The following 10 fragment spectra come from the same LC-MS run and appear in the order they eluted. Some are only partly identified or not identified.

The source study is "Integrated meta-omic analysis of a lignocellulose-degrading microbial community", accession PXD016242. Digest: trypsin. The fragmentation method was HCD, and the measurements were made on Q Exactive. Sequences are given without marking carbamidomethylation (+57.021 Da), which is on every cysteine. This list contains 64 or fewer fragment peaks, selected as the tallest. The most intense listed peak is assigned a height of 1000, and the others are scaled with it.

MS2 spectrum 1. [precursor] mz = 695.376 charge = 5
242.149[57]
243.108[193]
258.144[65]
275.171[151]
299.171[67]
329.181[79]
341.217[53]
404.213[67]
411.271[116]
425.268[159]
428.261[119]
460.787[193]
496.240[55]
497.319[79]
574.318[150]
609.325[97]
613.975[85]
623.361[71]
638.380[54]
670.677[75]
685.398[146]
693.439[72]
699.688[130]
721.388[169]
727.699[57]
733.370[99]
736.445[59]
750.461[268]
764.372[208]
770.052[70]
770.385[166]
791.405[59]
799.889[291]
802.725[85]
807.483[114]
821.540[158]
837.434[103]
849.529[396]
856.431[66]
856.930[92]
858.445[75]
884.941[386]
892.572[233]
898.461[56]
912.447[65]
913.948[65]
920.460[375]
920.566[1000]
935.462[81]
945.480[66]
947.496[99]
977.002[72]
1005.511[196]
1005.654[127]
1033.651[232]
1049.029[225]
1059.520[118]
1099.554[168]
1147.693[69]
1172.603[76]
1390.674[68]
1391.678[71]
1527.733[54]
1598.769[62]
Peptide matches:
- LLNRPVGVAINQTSGLAGIAHW[Dioxidation]INSHFGLEGAK 90%
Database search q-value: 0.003; From protein: Pyruvate carboxyltransferase (Cthe_3157, A3DK73); Protein's organism: Acetivibrio thermocellus; Observed mass: 3471.844 Da
Ion assignments:
242.149[57] = int. GLA
243.108[193] = int. NQ
258.144[65] = y3-NH3
275.171[151] = y3
299.171[67] = int. AIN
329.181[79] = int. SGLA
341.217[53] = b3
404.213[67] = y4
411.271[116] = none
425.268[159] = b8²⁺
428.261[119] = none
460.787[193] = b9²⁺
496.240[55] = none
497.319[79] = b4
574.318[150] = y6
609.325[97] = none
613.975[85] = y17³⁺
623.361[71] = none
638.380[54] = b12²⁺
670.677[75] = y19³⁺
685.398[146] = none
693.439[72] = b6
699.688[130] = y20³⁺
721.388[169] = y7
727.699[57] = none
733.370[99] = y21³⁺
736.445[59] = none
750.461[268] = b7
764.372[208] = y13²⁺
770.052[70] = none
770.385[166] = none
791.405[59] = none
799.889[291] = y14²⁺
802.725[85] = none
807.483[114] = none
821.540[158] = a8
837.434[103] = none
849.529[396] = b8
856.431[66] = y15²⁺
856.930[92] = y15²⁺ 13C
858.445[75] = y8
884.941[386] = y16²⁺
892.572[233] = a9
898.461[56] = none
912.447[65] = none
913.948[65] = none
920.460[375] = y17²⁺
920.566[1000] = b9
935.462[81] = none
945.480[66] = y9
947.496[99] = none
977.002[72] = y18²⁺
1005.511[196] = y19²⁺
1005.654[127] = a10
1033.651[232] = b10
1049.029[225] = y20²⁺
1059.520[118] = y10
1099.554[168] = y21²⁺
1147.693[69] = b11
1172.603[76] = y11
1390.674[68] = y12
1391.678[71] = y12 13C
1527.733[54] = y13
1598.769[62] = y14

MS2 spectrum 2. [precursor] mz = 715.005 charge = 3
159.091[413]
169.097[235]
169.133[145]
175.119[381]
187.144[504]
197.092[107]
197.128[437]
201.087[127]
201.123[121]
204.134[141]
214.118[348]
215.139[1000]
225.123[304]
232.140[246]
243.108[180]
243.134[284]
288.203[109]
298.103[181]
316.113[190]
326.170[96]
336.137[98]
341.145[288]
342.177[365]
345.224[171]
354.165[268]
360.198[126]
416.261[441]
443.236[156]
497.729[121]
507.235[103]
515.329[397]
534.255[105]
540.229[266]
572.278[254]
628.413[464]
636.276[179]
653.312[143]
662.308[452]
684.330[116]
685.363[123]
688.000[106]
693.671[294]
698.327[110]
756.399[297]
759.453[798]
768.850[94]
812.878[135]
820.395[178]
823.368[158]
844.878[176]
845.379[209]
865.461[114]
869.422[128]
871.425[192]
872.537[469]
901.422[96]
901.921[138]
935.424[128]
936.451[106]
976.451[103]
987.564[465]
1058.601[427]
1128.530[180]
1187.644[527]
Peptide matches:
- VNQIGTLTETLDAIEM[Oxidation]ANR + a calcium ion in place of two protons (+37.947 Da) (site open) 40%
Observed mass: 2141.993 Da
Ion assignments:
159.091[413] = none
169.097[235] = none
169.133[145] = none
175.119[381] = y1
187.144[504] = none
197.092[107] = b2-NH3
197.128[437] = none
201.087[127] = none
201.123[121] = none
204.134[141] = none
214.118[348] = b2
215.139[1000] = none
225.123[304] = none
232.140[246] = none
243.108[180] = none
243.134[284] = none
288.203[109] = none
298.103[181] = none
316.113[190] = none
326.170[96] = none
336.137[98] = none
341.145[288] = none
342.177[365] = b3
345.224[171] = none
354.165[268] = none
360.198[126] = y3
416.261[441] = none
443.236[156] = y4-CH4SO
497.729[121] = none
507.235[103] = y4
515.329[397] = none
534.255[105] = none
540.229[266] = none
572.278[254] = y5-CH4SO
628.413[464] = none
636.276[179] = y5
653.312[143] = none
662.308[452] = none
684.330[116] = none
685.363[123] = y6-CH4SO
688.000[106] = none
693.671[294] = precursor-CH4SO³⁺
698.327[110] = none
756.399[297] = y7-CH4SO
759.453[798] = none
768.850[94] = none
812.878[135] = y15-CH4SO²⁺
820.395[178] = y7
823.368[158] = none
844.878[176] = y15²⁺
845.379[209] = y15²⁺ 13C
865.461[114] = none
869.422[128] = y16-CH4SO²⁺
871.425[192] = y8-CH4SO
872.537[469] = none
901.422[96] = y16²⁺
901.921[138] = y16²⁺ 13C
935.424[128] = y8
936.451[106] = none
976.451[103] = none
987.564[465] = none
1058.601[427] = none
1128.530[180] = none
1187.644[527] = none

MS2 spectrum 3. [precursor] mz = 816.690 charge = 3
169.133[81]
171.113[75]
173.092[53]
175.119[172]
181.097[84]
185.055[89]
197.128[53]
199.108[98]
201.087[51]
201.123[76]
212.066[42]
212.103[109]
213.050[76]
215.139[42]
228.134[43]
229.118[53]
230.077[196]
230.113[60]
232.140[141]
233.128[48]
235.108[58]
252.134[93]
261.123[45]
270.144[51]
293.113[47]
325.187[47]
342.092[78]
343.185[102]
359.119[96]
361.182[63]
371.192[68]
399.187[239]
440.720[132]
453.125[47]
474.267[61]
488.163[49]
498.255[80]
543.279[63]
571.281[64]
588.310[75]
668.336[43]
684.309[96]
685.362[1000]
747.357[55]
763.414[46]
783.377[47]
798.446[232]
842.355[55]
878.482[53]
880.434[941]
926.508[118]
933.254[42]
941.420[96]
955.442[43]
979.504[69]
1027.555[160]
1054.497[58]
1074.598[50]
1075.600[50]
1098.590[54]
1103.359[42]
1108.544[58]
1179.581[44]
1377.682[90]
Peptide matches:
- DNEEYEVVAFTATQIPNIEGR with an iron(III) ion in place of three protons (+52.911 Da); the site is not settled 90%
From protein: CobW/HypB/UreG nucleotide-binding domain-containing protein (COPRO5265_1089, B5Y9F3); Protein's organism: Coprothermobacter proteolyticus; Observed mass: 2447.048 Da
Ion assignments:
169.133[81] = none
171.113[75] = int. VA
173.092[53] = int. TA
175.119[172] = y1
181.097[84] = y3²⁺
185.055[89] = none
197.128[53] = none
199.108[98] = none
201.087[51] = none
201.123[76] = int. EV-CO
212.066[42] = b2-H2O
212.103[109] = int. PN
213.050[76] = b2-NH3
215.139[42] = none
228.134[43] = int. NI
229.118[53] = int. EV
230.077[196] = b2
230.113[60] = int. TQ
232.140[141] = y2
233.128[48] = none
235.108[58] = none
252.134[93] = none
261.123[45] = none
270.144[51] = none
293.113[47] = int. YE
325.187[47] = int. IPN
342.092[78] = b3-NH3
343.185[102] = y6²⁺
359.119[96] = b3
361.182[63] = y3
371.192[68] = none
399.187[239] = none
440.720[132] = none
453.125[47] = none
474.267[61] = y4
488.163[49] = none
498.255[80] = none
543.279[63] = none
571.281[64] = y5-NH3
588.310[75] = y5
668.336[43] = y6-NH3
684.309[96] = none
685.362[1000] = y6
747.357[55] = none
763.414[46] = none
783.377[47] = none
798.446[232] = y7
842.355[55] = none
878.482[53] = none
880.434[941] = none
926.508[118] = y8
933.254[42] = none
941.420[96] = none
955.442[43] = none
979.504[69] = none
1027.555[160] = y9
1054.497[58] = none
1074.598[50] = none
1075.600[50] = none
1098.590[54] = y10
1103.359[42] = none
1108.544[58] = none
1179.581[44] = none
1377.682[90] = none

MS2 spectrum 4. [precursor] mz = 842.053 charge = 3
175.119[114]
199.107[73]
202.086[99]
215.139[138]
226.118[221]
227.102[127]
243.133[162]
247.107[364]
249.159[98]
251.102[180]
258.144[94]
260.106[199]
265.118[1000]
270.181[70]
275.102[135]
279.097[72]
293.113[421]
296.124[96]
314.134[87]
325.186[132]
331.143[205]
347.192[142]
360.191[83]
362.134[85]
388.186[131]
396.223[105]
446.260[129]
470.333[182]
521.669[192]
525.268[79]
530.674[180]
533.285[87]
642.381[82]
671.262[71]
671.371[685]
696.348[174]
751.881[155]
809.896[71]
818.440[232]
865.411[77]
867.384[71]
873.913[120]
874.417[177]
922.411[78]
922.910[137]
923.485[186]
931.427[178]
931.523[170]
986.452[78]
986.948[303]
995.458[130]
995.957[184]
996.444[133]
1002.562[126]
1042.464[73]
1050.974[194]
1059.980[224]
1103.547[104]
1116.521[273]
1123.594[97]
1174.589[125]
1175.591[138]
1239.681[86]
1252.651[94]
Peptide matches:
- EYLEQDEDVLSYALFPQVAEK plus a calcium ion in place of two protons (+37.947 Da), site not determined 90%
From protein: Conserved carboxylase region (Cthe_0701, A3DDA7); Protein's organism: Acetivibrio thermocellus; Observed mass: 2523.137 Da
Ion assignments:
175.119[114] = none
199.107[73] = none
202.086[99] = none
215.139[138] = int. LE-CO
226.118[221] = int. PQ
227.102[127] = none
243.133[162] = int. LE
247.107[364] = none
249.159[98] = none
251.102[180] = int. SY
258.144[94] = y2-H2O
260.106[199] = none
265.118[1000] = a2
270.181[70] = none
275.102[135] = b2-H2O
279.097[72] = none
293.113[421] = b2
296.124[96] = none
314.134[87] = none
325.186[132] = int. PQV
331.143[205] = none
347.192[142] = y3
360.191[83] = none
362.134[85] = none
388.186[131] = b3-H2O
396.223[105] = int. PQVA
446.260[129] = y4
470.333[182] = none
521.669[192] = none
525.268[79] = int. PQVAE
530.674[180] = none
533.285[87] = none
642.381[82] = none
671.262[71] = none
671.371[685] = y6
696.348[174] = none
751.881[155] = none
809.896[71] = none
818.440[232] = y7
865.411[77] = none
867.384[71] = none
873.913[120] = y15²⁺
874.417[177] = y15²⁺ 13C
922.411[78] = none
922.910[137] = y16-NH3²⁺
923.485[186] = none
931.427[178] = y16²⁺
931.523[170] = y8
986.452[78] = y17-H2O²⁺
986.948[303] = y17-NH3²⁺
995.458[130] = y17²⁺
995.957[184] = y17²⁺ 13C
996.444[133] = none
1002.562[126] = y9
1042.464[73] = none
1050.974[194] = y18-H2O²⁺
1059.980[224] = y18²⁺
1103.547[104] = none
1116.521[273] = y19²⁺
1123.594[97] = none
1174.589[125] = none
1175.591[138] = none
1239.681[86] = none
1252.651[94] = y11

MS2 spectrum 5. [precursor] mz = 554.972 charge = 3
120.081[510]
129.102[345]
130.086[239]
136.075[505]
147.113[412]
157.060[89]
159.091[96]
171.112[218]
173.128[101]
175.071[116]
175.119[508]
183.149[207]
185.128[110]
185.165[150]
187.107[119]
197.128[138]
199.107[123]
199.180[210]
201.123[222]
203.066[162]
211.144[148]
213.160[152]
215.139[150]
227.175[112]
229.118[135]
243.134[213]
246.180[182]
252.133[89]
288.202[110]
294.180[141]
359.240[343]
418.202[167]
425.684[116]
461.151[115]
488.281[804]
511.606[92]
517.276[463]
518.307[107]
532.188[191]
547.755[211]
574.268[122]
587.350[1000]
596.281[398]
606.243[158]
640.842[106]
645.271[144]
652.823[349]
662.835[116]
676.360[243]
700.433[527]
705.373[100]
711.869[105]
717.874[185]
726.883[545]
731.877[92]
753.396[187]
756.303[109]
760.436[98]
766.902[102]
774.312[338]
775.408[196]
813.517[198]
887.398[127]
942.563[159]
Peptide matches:
- LPTASAVVADVIEIVK plus a calcium ion in place of two protons (+37.947 Da), site not determined 40%
Observed mass: 1661.894 Da
Ion assignments:
120.081[510] = none
129.102[345] = y1-H2O
130.086[239] = y1-NH3
136.075[505] = none
147.113[412] = y1
157.060[89] = none
159.091[96] = none
171.112[218] = none
173.128[101] = none
175.071[116] = none
175.119[508] = none
183.149[207] = a2
185.128[110] = none
185.165[150] = none
187.107[119] = none
197.128[138] = none
199.107[123] = none
199.180[210] = none
201.123[222] = none
203.066[162] = none
211.144[148] = b2
213.160[152] = none
215.139[150] = none
227.175[112] = none
229.118[135] = none
243.134[213] = none
246.180[182] = y2
252.133[89] = none
288.202[110] = none
294.180[141] = b3-H2O
359.240[343] = none
418.202[167] = none
425.684[116] = none
461.151[115] = none
488.281[804] = none
511.606[92] = none
517.276[463] = y15³⁺
518.307[107] = none
532.188[191] = none
547.755[211] = none
574.268[122] = none
587.350[1000] = none
596.281[398] = none
606.243[158] = none
640.842[106] = y12²⁺
645.271[144] = none
652.823[349] = none
662.835[116] = none
676.360[243] = y13²⁺
700.433[527] = none
705.373[100] = none
711.869[105] = none
717.874[185] = y14-H2O²⁺
726.883[545] = y14²⁺
731.877[92] = none
753.396[187] = none
756.303[109] = none
760.436[98] = none
766.902[102] = y15-NH3²⁺
774.312[338] = none
775.408[196] = y15²⁺
813.517[198] = none
887.398[127] = none
942.563[159] = none

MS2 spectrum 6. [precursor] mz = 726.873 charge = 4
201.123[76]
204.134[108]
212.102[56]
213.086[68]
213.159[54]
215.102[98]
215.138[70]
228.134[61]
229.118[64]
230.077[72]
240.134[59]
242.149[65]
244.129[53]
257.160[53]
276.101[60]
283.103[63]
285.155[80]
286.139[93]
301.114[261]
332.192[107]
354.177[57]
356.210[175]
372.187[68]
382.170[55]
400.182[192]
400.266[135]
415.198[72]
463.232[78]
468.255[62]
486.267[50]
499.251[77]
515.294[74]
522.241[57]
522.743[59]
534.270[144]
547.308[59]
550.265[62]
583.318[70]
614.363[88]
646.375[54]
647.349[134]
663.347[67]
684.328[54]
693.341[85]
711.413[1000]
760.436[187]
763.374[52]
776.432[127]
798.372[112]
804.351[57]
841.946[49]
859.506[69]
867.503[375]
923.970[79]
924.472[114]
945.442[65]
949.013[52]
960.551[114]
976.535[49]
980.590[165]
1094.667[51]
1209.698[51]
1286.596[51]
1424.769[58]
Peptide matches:
- VDGGAVANNFLM[Oxidation]QFQ[Deamidated]SDILGVPVDRPK 45%
- VDGGAVANNFLM[Oxidation]QFQSDILGVPVDRPK picked at isotope +1 35%
- VDGGAVANNFLM[Oxidation]Q[Deamidated]FQSDILGVPVDRPK 5%
From protein: Glycerol kinase (glpK, F4LVR2); Protein's organism: Tepidanaerobacter acetatoxydans; Observed mass: 2903.463 Da
Ion assignments, taking the likeliest candidate:
201.123[76] = int. DI-CO
204.134[108] = none
212.102[56] = none
213.086[68] = none
213.159[54] = none
215.102[98] = b2
215.138[70] = none
228.134[61] = int. GAV
229.118[64] = int. DI
230.077[72] = int. DGG
240.134[59] = none
242.149[65] = int. AVA
244.129[53] = a3
257.160[53] = none
276.101[60] = int. M[Oxidation]Q
283.103[63] = none
285.155[80] = int. VAN
286.139[93] = none
301.114[261] = int. DGGA
332.192[107] = none
354.177[57] = none
356.210[175] = y6²⁺
372.187[68] = a5
382.170[55] = b5-H2O
400.182[192] = b5
400.266[135] = y3
415.198[72] = none
463.232[78] = none
468.255[62] = int. PVDR
486.267[50] = none
499.251[77] = b6
515.294[74] = y4
522.241[57] = int. NFLM[Oxidation]
522.743[59] = none
534.270[144] = none
547.308[59] = none
550.265[62] = none
583.318[70] = none
614.363[88] = y5
646.375[54] = none
647.349[134] = none
663.347[67] = none
684.328[54] = b8
693.341[85] = none
711.413[1000] = y6
760.436[187] = none
763.374[52] = none
776.432[127] = none
798.372[112] = b9
804.351[57] = none
841.946[49] = y15-NH3²⁺
859.506[69] = none
867.503[375] = y8
923.970[79] = y16²⁺
924.472[114] = y16²⁺ 13C
945.442[65] = b10
949.013[52] = none
960.551[114] = none
976.535[49] = none
980.590[165] = y9
1094.667[51] = none
1209.698[51] = none
1286.596[51] = none
1424.769[58] = y13

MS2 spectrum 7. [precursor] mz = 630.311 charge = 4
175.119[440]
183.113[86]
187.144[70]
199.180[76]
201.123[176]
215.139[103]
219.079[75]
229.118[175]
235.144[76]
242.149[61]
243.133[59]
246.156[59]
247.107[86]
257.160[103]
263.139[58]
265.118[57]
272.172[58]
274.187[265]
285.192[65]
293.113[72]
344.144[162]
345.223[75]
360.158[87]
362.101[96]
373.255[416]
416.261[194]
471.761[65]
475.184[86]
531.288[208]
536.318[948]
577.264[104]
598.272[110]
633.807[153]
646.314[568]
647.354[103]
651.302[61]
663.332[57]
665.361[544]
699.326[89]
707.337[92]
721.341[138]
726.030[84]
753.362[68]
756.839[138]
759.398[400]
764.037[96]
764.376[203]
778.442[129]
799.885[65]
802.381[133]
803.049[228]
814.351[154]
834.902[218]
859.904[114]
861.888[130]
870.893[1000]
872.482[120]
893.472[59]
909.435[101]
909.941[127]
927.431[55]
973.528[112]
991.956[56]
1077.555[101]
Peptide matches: unidentified
Observed mass: 2517.215 Da

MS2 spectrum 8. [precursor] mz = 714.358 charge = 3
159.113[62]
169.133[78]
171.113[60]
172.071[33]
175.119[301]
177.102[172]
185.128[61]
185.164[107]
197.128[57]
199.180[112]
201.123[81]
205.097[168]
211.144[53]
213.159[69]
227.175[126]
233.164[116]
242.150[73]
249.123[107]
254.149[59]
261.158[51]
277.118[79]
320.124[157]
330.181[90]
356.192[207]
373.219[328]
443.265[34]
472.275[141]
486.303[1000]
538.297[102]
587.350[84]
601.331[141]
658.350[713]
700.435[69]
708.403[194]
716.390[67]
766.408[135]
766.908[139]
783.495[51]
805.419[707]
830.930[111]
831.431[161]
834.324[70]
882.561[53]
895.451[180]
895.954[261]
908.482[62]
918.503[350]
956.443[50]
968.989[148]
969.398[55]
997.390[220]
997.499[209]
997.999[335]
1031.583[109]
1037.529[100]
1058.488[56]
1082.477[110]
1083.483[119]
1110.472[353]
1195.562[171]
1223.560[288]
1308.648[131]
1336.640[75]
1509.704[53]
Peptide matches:
- FGFEETTYLLLFGDLPTR + a sodium ion in place of a proton (+21.982 Da) (site open) 90%
From protein: Citrate synthase (Cthe_3027, A3DJU4); Protein's organism: Acetivibrio thermocellus; Observed mass: 2140.052 Da
Ion assignments:
159.113[62] = none
169.133[78] = none
171.113[60] = none
172.071[33] = none
175.119[301] = y1
177.102[172] = a2
185.128[61] = none
185.164[107] = none
197.128[57] = none
199.180[112] = int. LL-CO
201.123[81] = none
205.097[168] = b2
211.144[53] = int. LP
213.159[69] = none
227.175[126] = int. LL
233.164[116] = int. LF-CO
242.150[73] = none
249.123[107] = int. FE-CO
254.149[59] = none
261.158[51] = int. LF
277.118[79] = int. FE
320.124[157] = int. FGD
330.181[90] = none
356.192[207] = y3-NH3
373.219[328] = y3
443.265[34] = none
472.275[141] = none
486.303[1000] = y4
538.297[102] = none
587.350[84] = none
601.331[141] = y5
658.350[713] = y6
700.435[69] = none
708.403[194] = none
716.390[67] = none
766.408[135] = none
766.908[139] = none
783.495[51] = none
805.419[707] = y7
830.930[111] = y14²⁺
831.431[161] = y14²⁺ 13C
834.324[70] = b7
882.561[53] = none
895.451[180] = y15²⁺
895.954[261] = y15²⁺ 13C
908.482[62] = none
918.503[350] = y8
956.443[50] = none
968.989[148] = y16²⁺
969.398[55] = a8
997.390[220] = b8
997.499[209] = y17²⁺
997.999[335] = y17²⁺ 13C
1031.583[109] = y9
1037.529[100] = none
1058.488[56] = none
1082.477[110] = a9
1083.483[119] = a9 13C
1110.472[353] = b9
1195.562[171] = a10
1223.560[288] = b10
1308.648[131] = a11
1336.640[75] = b11
1509.704[53] = none

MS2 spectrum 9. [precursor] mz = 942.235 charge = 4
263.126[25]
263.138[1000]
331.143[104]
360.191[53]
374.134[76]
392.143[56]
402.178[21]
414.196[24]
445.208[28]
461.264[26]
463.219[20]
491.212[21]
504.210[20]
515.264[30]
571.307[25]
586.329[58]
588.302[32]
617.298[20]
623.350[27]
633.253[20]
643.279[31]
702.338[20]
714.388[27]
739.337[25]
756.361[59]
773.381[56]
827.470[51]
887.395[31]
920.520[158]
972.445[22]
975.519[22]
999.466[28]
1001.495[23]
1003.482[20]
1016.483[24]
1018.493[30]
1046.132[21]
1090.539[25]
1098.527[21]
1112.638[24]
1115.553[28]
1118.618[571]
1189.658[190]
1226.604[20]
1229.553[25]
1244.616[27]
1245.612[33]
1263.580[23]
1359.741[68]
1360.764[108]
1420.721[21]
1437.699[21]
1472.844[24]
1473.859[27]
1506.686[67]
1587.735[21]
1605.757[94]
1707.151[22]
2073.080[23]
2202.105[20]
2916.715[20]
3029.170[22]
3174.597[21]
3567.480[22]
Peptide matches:
- ISGDMLEASLVAGLCSVGAEVACLGIAPTPTVAYLTR picked at isotope +3 90%
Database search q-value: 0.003; From protein: Phosphoglucosamine mutase (glmM, A3DEL6); Protein's organism: Acetivibrio thermocellus; Observed mass: 3764.911 Da (M+3 peak)
Ion assignments:
263.126[25] = none
263.138[1000] = none
331.143[104] = int. GLC
360.191[53] = none
374.134[76] = none
392.143[56] = none
402.178[21] = int. AGLC
414.196[24] = none
445.208[28] = int. MLEA
461.264[26] = none
463.219[20] = none
491.212[21] = none
504.210[20] = b5
515.264[30] = none
571.307[25] = none
586.329[58] = y11-H2O²⁺
588.302[32] = none
617.298[20] = b6
623.350[27] = y5
633.253[20] = none
643.279[31] = none
702.338[20] = none
714.388[27] = none
739.337[25] = none
756.361[59] = none
773.381[56] = none
827.470[51] = none
887.395[31] = none
920.520[158] = y8
972.445[22] = none
975.519[22] = none
999.466[28] = b10-H2O
1001.495[23] = none
1003.482[20] = none
1016.483[24] = none
1018.493[30] = none
1046.132[21] = none
1090.539[25] = none
1098.527[21] = none
1112.638[24] = none
1115.553[28] = none
1118.618[571] = y10
1189.658[190] = y11
1226.604[20] = b13-H2O
1229.553[25] = none
1244.616[27] = b13
1245.612[33] = b13 13C
1263.580[23] = none
1359.741[68] = none
1360.764[108] = none
1420.721[21] = none
1437.699[21] = none
1472.844[24] = y14
1473.859[27] = y14 13C
1506.686[67] = none
1587.735[21] = none
1605.757[94] = none
1707.151[22] = none
2073.080[23] = none
2202.105[20] = none
2916.715[20] = none
3029.170[22] = none
3174.597[21] = none
3567.480[22] = none

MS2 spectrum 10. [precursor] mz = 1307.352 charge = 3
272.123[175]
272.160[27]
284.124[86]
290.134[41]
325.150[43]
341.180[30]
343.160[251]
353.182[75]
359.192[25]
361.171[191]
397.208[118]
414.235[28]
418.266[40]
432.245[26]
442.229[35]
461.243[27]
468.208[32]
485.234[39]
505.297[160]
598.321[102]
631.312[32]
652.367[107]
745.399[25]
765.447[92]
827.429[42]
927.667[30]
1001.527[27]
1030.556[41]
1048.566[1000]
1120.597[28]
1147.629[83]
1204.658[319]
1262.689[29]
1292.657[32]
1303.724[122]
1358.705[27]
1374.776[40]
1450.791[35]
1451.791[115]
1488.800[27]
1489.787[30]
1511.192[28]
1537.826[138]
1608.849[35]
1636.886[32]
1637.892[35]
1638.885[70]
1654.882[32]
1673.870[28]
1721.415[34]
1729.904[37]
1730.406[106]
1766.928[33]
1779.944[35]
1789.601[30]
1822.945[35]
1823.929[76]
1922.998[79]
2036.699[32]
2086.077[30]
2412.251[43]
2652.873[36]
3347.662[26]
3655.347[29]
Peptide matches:
- TSTAVN[Deamidated]GAQLIQTALHILDFGEVSFVGVPGELFSTLGK picked at isotope +2 30%
- TSTAVNGAQ[Deamidated]LIQTALHILDFGEVSFVGVPGELFSTLGK picked at isotope +2 30%
- TSTAVNGAQLIQ[Deamidated]TALHILDFGEVSFVGVPGELFSTLGK picked at isotope +2 25%
From protein: Neutral ceramidase (COPRO5265_1503, B5Y681); Protein's organism: Coprothermobacter proteolyticus; Observed mass: 3919.034 Da (M+2 peak)
Ion assignments, taking the likeliest candidate:
272.123[175] = b3-H2O
272.160[27] = int. TAV
284.124[86] = int. PGE
290.134[41] = b3
325.150[43] = none
341.180[30] = none
343.160[251] = b4-H2O
353.182[75] = none
359.192[25] = int. STAV
361.171[191] = b4
397.208[118] = int. PGEL
414.235[28] = int. IQTA
418.266[40] = y4
432.245[26] = none
442.229[35] = b5-H2O
461.243[27] = none
468.208[32] = none
485.234[39] = none
505.297[160] = y5
598.321[102] = none
631.312[32] = int. PGELFS
652.367[107] = y6
745.399[25] = none
765.447[92] = y7
827.429[42] = none
927.667[30] = none
1001.527[27] = none
1030.556[41] = y10-H2O
1048.566[1000] = y10
1120.597[28] = none
1147.629[83] = y11
1204.658[319] = y12
1262.689[29] = none
1292.657[32] = none
1303.724[122] = y13
1358.705[27] = y26-NH3²⁺
1374.776[40] = none
1450.791[35] = y14
1451.791[115] = y14 13C
1488.800[27] = none
1489.787[30] = none
1511.192[28] = none
1537.826[138] = y15
1608.849[35] = none
1636.886[32] = y16
1637.892[35] = y16 13C
1638.885[70] = y16 13C2
1654.882[32] = none
1673.870[28] = none
1721.415[34] = y33-NH3²⁺
1729.904[37] = y33²⁺
1730.406[106] = y33²⁺ 13C
1766.928[33] = none
1779.944[35] = none
1789.601[30] = none
1822.945[35] = y18
1823.929[76] = none
1922.998[79] = none
2036.699[32] = none
2086.077[30] = none
2412.251[43] = none
2652.873[36] = none
3347.662[26] = none
3655.347[29] = none